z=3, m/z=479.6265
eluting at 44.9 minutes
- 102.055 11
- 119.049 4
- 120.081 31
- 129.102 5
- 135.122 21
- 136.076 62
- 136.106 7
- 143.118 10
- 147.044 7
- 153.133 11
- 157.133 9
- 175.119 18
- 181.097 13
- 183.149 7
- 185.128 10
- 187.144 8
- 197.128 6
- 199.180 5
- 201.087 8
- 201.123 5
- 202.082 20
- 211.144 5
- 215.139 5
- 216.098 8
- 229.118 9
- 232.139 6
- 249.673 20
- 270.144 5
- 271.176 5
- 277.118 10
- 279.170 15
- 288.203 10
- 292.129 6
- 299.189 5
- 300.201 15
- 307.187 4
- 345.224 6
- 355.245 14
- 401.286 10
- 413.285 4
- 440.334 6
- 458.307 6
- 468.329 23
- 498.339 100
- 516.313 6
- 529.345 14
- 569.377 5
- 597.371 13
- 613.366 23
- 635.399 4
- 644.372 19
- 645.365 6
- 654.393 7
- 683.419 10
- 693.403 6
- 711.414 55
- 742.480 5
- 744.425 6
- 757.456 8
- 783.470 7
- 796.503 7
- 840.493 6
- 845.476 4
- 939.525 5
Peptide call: RVVLEGGIDPILR
Conf.: very high, 99%
Alternative assignments: -
Molecular formula: C64H113N19O18
Calculated mass: 1435.8511 Da
Precursor mass error: +4.6 ppm
Matched intensity: 53%
Backbone bonds with an ion: 10 of 12
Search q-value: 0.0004
Protein's organism: Mus musculus
Termini: one end was not made by the enzyme
Residues the ladder does not order: R1-V3
Peak assignments:
- 102.055 11 (immonium E)
- 119.049 4 (n/a)
- 120.081 31 (b2-NH3++)
- 129.102 5 (n/a)
- 135.122 21 (n/a)
- 136.076 62 (n/a)
- 136.106 7 (n/a)
- 143.118 10 (n/a)
- 147.044 7 (n/a)
- 153.133 11 (n/a)
- 157.133 9 (n/a)
- 175.119 18 (y1)
- 181.097 13 (n/a)
- 183.149 7 (int. PI-CO)
- 185.128 10 (n/a)
- 187.144 8 (n/a)
- 197.128 6 (n/a)
- 199.180 5 (n/a)
- 201.087 8 (n/a)
- 201.123 5 (int. ID-CO)
- 202.082 20 (n/a)
- 211.144 5 (int. PI)
- 215.139 5 (n/a)
- 216.098 8 (n/a)
- 229.118 9 (int. ID)
- 232.139 6 (n/a)
- 249.673 20 (y4++)
- 270.144 5 (n/a)
- 271.176 5 (y2-NH3)
- 277.118 10 (n/a)
- 279.170 15 (n/a)
- 288.203 10 (y2)
- 292.129 6 (n/a)
- 299.189 5 (b5++)
- 300.201 15 (n/a)
- 307.187 4 (y5++)
- 345.224 6 (n/a)
- 355.245 14 (b3)
- 401.286 10 (y3)
- 413.285 4 (n/a)
- 440.334 6 (a4)
- 458.307 6 (n/a)
- 468.329 23 (b4)
- 498.339 100 (y4)
- 516.313 6 (n/a)
- 529.345 14 (n/a)
- 569.377 5 (a5)
- 597.371 13 (b5)
- 613.366 23 (y5)
- 635.399 4 (n/a)
- 644.372 19 (n/a)
- 645.365 6 (n/a)
- 654.393 7 (b6)
- 683.419 10 (a7)
- 693.403 6 (b7-H2O)
- 711.414 55 (b7)
- 742.480 5 (n/a)
- 744.425 6 (n/a)
- 757.456 8 (n/a)
- 783.470 7 (y7)
- 796.503 7 (n/a)
- 840.493 6 (y8)
- 845.476 4 (n/a)
- 939.525 5 (b9)

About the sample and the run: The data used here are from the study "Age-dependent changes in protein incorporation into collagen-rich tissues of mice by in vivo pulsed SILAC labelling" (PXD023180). The sample comes from Mus musculus. Experimental condition: treatment: pulsed SILAC heavy lysine diet. Protease: trypsin. Note that fragmentation was by HCD.